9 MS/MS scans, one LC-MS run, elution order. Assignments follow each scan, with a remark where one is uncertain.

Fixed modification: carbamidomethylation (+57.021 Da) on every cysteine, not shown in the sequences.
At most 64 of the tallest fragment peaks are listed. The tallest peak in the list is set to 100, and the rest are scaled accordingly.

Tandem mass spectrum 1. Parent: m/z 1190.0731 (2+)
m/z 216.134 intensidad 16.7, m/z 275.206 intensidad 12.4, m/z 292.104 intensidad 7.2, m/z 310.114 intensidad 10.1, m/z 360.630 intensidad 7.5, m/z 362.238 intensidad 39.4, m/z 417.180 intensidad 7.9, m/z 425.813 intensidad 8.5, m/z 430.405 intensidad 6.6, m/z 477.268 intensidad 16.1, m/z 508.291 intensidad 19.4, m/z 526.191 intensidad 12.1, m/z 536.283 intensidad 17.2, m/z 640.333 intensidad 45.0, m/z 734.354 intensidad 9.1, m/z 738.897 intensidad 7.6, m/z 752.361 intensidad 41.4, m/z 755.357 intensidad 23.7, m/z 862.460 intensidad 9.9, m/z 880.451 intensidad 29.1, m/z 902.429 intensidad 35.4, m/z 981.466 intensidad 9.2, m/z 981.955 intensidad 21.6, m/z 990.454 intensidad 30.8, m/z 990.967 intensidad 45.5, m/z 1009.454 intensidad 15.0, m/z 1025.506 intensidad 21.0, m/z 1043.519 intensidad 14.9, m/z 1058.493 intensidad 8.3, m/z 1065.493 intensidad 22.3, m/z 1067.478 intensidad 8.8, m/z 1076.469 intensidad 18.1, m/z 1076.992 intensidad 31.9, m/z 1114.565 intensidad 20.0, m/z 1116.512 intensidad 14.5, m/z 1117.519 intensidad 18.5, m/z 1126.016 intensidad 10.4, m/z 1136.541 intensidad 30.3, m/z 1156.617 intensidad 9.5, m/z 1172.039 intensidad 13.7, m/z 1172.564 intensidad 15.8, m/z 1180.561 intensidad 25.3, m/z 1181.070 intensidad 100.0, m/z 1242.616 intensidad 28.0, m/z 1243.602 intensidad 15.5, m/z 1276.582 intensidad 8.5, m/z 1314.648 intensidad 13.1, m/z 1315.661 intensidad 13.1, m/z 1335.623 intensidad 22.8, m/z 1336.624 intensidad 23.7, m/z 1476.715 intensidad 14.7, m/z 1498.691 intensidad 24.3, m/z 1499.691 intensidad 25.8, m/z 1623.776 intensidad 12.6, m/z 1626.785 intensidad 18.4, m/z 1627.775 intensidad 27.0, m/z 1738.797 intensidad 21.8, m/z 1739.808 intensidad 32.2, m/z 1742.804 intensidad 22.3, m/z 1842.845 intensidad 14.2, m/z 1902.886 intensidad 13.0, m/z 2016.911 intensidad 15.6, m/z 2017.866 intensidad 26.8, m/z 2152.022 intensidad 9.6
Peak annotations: internal-SK at 216.134, y2 at 275.206, internal-GDH at 310.114, y3 at 362.238, y4 at 477.268, a5 at 508.291, b5 at 536.283, y5 at 640.333, b7-H2O at 734.354, b7 at 752.361, y6 at 755.357, b8 at 880.451, y7 at 902.429, y16-H2O²⁺ at 981.466, y16-NH3²⁺ at 981.955, y16²⁺ at 990.454, b9-H2O at 1025.506, b9 at 1043.519, y8 at 1065.493, y18-H2O²⁺ at 1067.478, b10 at 1114.565, b19²⁺ at 1116.512, y9 at 1136.541, precursor-H2O²⁺ at 1180.561, precursor-NH3²⁺ at 1181.070, b11 at 1242.616, y11 at 1335.623, y11+i at 1336.624, b13 at 1476.715, y12 at 1498.691, y12+i at 1499.691, b14 at 1623.776, y13 at 1626.785, y13+i at 1627.775, b15 at 1738.797, b15+i at 1739.808, y15 at 1842.845, b17 at 2016.911
First choice: IIGDHTDKYAQAYFDYDSKK as its M+1 isotope
Probability correct: 0.99
Protein: Pyruvate:ferredoxin oxidoreductase (nifJ, B0MBA7)
Observed mass: 2378.132 Da (M+1 peak)
Residues the ladder does not order: I1-D4, T6-D7

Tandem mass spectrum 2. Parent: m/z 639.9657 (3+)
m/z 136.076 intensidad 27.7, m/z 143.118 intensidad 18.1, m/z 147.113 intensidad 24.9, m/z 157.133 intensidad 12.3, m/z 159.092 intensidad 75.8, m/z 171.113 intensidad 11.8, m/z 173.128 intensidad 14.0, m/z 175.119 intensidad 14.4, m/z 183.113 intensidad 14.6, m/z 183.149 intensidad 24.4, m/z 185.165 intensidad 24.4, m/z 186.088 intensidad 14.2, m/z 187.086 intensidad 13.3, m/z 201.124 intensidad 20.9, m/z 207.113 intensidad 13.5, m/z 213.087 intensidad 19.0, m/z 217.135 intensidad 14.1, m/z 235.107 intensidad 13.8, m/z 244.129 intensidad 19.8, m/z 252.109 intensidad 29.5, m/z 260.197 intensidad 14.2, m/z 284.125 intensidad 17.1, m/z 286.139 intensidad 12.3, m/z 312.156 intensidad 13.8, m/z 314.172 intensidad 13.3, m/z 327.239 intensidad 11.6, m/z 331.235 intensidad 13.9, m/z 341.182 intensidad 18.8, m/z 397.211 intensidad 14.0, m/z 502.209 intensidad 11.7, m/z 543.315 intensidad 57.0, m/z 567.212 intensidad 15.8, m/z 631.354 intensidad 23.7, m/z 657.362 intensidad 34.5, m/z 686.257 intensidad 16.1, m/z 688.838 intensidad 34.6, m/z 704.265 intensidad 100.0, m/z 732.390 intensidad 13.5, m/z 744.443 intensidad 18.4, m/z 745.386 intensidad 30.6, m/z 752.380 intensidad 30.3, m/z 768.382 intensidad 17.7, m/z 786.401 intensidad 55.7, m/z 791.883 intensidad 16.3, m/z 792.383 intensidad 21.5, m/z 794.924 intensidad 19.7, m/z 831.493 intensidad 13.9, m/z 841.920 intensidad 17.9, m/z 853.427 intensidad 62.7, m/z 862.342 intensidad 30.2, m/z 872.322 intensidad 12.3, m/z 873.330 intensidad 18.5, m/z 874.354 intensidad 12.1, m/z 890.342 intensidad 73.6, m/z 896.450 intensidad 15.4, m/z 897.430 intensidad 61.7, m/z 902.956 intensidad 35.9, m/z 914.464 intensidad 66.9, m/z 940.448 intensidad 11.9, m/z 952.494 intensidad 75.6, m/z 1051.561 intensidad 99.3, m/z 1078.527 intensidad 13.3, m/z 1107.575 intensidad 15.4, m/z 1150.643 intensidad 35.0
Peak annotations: imm Y at 136.076, y1 at 147.113, imm W at 159.092, internal-PD at 213.087, b2 at 252.109, y2 at 260.197, internal-PDA at 284.125, y3 at 331.235, internal-PDAL at 397.211, b4 at 502.209, y5 at 543.315, y6 at 657.362, b6-H2O at 686.257, b6 at 704.265, y7-H2O at 768.382, y7 at 786.401, b7 at 890.342, y8-H2O at 896.450, y8-NH3 at 897.430, y8 at 914.464
First choice: HNSYSDWIQENPDALK as its M+1 isotope
Probability correct: 0.99
Protein: Nitrite/sulfite reductase ferredoxin domain protein (ANACAC_01736, B0MDU3)
Observed mass: 1916.875 Da (M+1 peak)
Residues the ladder does not order: H1-N2, S3-Y4, S5-D6, P12-D13

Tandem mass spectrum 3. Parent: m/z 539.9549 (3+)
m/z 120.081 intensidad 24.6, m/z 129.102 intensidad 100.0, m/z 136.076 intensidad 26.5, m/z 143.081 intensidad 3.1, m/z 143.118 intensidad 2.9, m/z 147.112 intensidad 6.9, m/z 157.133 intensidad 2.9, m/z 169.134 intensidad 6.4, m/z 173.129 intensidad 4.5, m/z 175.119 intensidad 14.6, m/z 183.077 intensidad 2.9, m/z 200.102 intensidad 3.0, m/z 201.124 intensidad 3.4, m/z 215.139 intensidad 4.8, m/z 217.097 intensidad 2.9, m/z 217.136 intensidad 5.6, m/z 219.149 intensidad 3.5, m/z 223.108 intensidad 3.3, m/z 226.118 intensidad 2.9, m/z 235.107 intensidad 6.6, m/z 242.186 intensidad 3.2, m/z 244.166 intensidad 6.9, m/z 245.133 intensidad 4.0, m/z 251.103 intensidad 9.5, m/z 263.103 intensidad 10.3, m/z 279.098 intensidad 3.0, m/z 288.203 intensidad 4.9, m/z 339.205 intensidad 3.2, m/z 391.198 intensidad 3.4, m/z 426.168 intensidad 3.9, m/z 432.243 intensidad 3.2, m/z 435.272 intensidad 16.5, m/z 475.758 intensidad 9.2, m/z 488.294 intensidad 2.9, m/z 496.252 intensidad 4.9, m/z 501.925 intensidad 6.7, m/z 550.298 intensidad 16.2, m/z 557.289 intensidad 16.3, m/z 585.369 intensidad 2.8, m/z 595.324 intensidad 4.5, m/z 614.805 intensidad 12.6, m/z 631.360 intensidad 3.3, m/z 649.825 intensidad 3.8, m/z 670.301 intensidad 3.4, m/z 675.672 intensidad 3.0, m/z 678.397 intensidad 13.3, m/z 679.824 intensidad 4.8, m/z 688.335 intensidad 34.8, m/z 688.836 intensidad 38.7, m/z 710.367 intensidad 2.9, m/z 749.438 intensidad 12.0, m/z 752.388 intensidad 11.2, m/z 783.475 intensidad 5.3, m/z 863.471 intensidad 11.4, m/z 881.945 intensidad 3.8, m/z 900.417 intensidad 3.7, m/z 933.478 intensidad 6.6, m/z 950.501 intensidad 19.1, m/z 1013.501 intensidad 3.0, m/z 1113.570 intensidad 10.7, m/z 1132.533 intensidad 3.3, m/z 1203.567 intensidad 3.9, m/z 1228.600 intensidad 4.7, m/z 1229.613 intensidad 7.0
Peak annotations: imm F at 120.081, imm Y at 136.076, y1 at 175.119, internal-YS-CO at 223.108, internal-FD-CO at 235.107, b2 at 242.186, internal-YS at 251.103, internal-FD at 263.103, internal-DY at 279.098, y2 at 288.203, internal-KFD at 391.198, internal-FDY at 426.168, y7²⁺ at 432.243, y3 at 435.272, y8²⁺ at 475.758, y12³⁺ at 501.925, y4 at 550.298, y9²⁺ at 557.289, y10²⁺ at 614.805, y5 at 678.397, y11-NH3²⁺ at 679.824, y11²⁺ at 688.335, y11²⁺+i at 688.836, y6 at 749.438, y12²⁺ at 752.388, y7 at 863.471, y8-NH3 at 933.478, y8 at 950.501, y9 at 1113.570, y10 at 1228.600, y10+i at 1229.613
First choice: IKFDYSNAKDFIR as its M+1 isotope
Probability correct: 0.99
Protein: Glucose-6-phosphate isomerase (pgi, B0MH85)
Observed mass: 1616.843 Da (M+1 peak)
Residues the ladder does not order: none

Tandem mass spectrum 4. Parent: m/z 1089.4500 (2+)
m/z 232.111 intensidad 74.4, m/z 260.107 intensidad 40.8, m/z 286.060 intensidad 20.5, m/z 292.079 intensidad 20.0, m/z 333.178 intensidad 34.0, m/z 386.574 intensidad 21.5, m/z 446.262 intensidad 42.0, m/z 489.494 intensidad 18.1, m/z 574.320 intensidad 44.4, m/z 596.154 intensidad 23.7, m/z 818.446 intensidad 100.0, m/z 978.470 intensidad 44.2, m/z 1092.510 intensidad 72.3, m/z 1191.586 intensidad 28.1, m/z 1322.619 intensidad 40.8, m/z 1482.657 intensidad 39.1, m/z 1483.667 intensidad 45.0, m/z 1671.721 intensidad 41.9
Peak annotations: a2 at 232.111, b2 at 260.107, internal-MC at 292.079, y3 at 333.178, y4 at 446.262, y6 at 574.320, y8 at 818.446, y9 at 978.470, y10 at 1092.510, y11 at 1191.586, y12 at 1322.619, y13 at 1482.657, y13+i at 1483.667
First choice: CVSCGMCMVNCPFGAIADK as its M+1 isotope
Probability correct: 0.99
Protein: 4Fe-4S binding domain protein (ANACAC_03651, B0MJ46)
Observed mass: 2176.885 Da (M+1 peak)
Residues the ladder does not order: C1-V2, S3-M6, P12-F13, G14-A15, A17-K19

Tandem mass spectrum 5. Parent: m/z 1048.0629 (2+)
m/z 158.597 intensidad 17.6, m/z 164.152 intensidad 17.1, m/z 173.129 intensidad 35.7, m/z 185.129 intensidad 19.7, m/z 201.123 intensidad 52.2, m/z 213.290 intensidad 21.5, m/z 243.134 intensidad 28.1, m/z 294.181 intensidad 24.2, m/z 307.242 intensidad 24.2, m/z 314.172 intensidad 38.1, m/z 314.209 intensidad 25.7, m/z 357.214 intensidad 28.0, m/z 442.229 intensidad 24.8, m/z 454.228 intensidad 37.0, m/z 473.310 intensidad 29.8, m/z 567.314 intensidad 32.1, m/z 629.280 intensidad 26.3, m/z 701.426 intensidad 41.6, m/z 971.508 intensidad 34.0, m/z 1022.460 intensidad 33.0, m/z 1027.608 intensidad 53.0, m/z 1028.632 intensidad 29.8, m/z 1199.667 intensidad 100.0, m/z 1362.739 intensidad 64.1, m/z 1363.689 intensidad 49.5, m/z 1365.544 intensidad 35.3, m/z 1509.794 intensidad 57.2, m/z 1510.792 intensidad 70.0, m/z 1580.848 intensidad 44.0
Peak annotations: a2 at 173.129, b2 at 201.123, internal-IE at 243.134, internal-IEA at 314.172, b3 at 314.209, y3-NH3 at 357.214, internal-N(deam)NVI at 442.229, y4 at 473.310, b6-H2O at 567.314, y6 at 701.426, y9 at 1027.608, y11 at 1199.667, y12 at 1362.739, y13 at 1509.794, y13+i at 1510.792, y14 at 1580.848
First choice: SIIEAAFYGN(deam)NVIEVVNLK as its M+1 isotope
Probability correct: 0.60
Other candidates: SIIEAAFYGNN(deam)VIEVVNLK as its M+1 isotope (prob. 0.10)
Observed mass: 2094.111 Da (M+1 peak)

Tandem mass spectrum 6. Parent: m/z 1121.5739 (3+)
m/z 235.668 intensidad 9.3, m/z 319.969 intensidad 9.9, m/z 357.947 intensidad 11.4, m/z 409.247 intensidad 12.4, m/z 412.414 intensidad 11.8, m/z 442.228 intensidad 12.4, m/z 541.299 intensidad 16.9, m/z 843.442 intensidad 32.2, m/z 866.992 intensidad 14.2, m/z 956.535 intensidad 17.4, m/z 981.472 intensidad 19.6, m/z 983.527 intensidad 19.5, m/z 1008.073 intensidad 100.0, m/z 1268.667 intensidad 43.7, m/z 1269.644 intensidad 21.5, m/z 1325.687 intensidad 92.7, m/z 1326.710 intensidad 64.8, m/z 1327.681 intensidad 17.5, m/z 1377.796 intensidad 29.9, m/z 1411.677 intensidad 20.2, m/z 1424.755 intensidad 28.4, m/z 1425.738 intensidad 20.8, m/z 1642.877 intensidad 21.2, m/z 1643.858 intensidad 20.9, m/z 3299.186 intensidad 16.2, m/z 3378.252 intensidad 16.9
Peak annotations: b4 at 442.228, b5 at 541.299, y7 at 843.442, y8 at 956.535, y11 at 1268.667, y12 at 1325.687, y13 at 1424.755, y15 at 1642.877
First choice: VLDNVSFTM(ox)NPEDKIAFVGPNTLATTTFFR as its M+1 isotope
Probability correct: 0.75
Other candidates: VLDNVSFTM(ox)N(deam)PEDKIAFVGPNTLATTTFFR (prob. 0.10); VLDNVSFTMNP(ox)EDKIAFVGPNTLATTTFFR as its M+1 isotope (prob. 0.05)
Protein: ABC transporter, ATP-binding protein (ANACAC_03662, B0MJ57)
Observed mass: 3361.700 Da (M+1 peak)

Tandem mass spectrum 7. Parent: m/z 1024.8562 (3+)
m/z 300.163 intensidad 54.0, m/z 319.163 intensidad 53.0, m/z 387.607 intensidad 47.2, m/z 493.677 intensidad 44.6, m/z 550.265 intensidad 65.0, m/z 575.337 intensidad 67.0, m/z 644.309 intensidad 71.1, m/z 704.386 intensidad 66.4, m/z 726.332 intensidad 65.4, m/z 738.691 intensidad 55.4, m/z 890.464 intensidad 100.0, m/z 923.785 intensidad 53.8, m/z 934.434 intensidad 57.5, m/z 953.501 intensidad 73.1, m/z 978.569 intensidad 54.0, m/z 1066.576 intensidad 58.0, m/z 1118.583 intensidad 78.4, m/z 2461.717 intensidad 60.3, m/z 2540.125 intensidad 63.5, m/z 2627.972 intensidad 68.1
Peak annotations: y5 at 575.337, b8 at 644.309, y6 at 704.386, y7 at 890.464, b11 at 953.501, y9 at 1118.583
First choice: GAAGATTNPVIVGNVLNQEM(ox)DLWEDTLVK as its M+1 isotope
Probability correct: 0.55
Observed mass: 3071.547 Da (M+1 peak)

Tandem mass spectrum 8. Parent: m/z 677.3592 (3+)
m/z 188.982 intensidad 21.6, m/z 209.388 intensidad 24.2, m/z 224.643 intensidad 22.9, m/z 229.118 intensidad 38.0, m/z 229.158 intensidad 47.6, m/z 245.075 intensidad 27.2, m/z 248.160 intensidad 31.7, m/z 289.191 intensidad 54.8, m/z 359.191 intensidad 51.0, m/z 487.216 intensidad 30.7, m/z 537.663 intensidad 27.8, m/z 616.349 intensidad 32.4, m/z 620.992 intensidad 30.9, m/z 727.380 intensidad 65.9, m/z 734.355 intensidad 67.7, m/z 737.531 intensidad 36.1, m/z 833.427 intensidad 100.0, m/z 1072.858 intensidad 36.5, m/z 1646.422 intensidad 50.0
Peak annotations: y2 at 248.160, y3-H2O at 359.191, b7 at 727.380, y6 at 734.355, y7 at 833.427
First choice: LPISMGQIDQIVDEIETK as its M+1 isotope
Probability correct: 0.60
Observed mass: 2029.056 Da (M+1 peak)

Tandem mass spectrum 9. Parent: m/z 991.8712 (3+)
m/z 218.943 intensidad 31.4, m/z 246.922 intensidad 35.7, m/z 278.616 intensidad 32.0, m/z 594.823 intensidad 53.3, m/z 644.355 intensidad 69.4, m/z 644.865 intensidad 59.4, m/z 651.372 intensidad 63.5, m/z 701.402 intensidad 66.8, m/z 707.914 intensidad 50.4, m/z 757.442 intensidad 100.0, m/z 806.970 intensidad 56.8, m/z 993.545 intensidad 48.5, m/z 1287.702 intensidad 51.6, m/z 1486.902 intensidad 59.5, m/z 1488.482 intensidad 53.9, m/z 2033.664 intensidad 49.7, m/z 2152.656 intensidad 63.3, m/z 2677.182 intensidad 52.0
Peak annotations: b11²⁺ at 594.823, b12²⁺ at 644.355, b14²⁺ at 757.442, b15²⁺ at 806.970, b12 at 1287.702
First choice: VPASILQLHNDVILVADADALSEVEDLL as its M+1 isotope
Probability correct: 0.60
Observed mass: 2972.592 Da (M+1 peak)

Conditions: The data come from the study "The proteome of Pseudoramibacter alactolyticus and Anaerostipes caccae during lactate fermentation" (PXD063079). The study's record names Anaerostipes caccae and Pseudoramibacter alactolyticus. Conditions of this sample: material: cells; time: mid-exponential phase. The protease here was trypsin. Note that the data were acquired on Q Exactive with HCD fragmentation.